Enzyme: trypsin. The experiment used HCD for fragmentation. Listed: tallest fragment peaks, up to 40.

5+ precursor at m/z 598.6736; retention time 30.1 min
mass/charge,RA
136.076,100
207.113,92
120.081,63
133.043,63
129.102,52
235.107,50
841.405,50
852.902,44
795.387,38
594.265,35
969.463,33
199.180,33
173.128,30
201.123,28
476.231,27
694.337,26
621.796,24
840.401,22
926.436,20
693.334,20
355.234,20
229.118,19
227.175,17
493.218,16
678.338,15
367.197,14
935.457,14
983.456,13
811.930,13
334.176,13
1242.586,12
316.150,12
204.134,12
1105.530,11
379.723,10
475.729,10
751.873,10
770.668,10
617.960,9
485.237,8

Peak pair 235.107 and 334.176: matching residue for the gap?
The interval measures 99.069 and matches valine (V), residue mass 99.068.

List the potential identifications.
AYVESIC[+57.0215]SNNFDSFLHETHENKYGK
Confidence in the match: 99%
Other contenders: none

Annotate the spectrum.
136.08 is imm(Y) | 207.11 is a2+ | 120.08 is imm(F) | 133.04 is imm(C(cam)) | 129.10 is y1-H2O+ | 235.11 is b2+ | 852.90 is y14++ | 795.39 is y13++ | 173.13 is internal-SI-CO | 201.12 is internal-SI | 621.80 is y10++ | 926.44 is y15++ | 229.12 is internal-VE | 678.34 is y11++ | 367.20 is y3+ | 983.46 is y16++ | 334.18 is b3+ | 1242.59 is y10+ | 316.15 is internal-VES | 204.13 is y2+ | 1105.53 is y9+ | 751.87 is y12++ | 617.96 is y15+++

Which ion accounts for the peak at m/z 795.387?
The annotation at m/z 795.387 is y13++, which stands for the last 13 residues (SFLHETHENKYGK), charge 2+.

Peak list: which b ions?
b2 and b3.

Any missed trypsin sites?
The peptide has 1, after K22.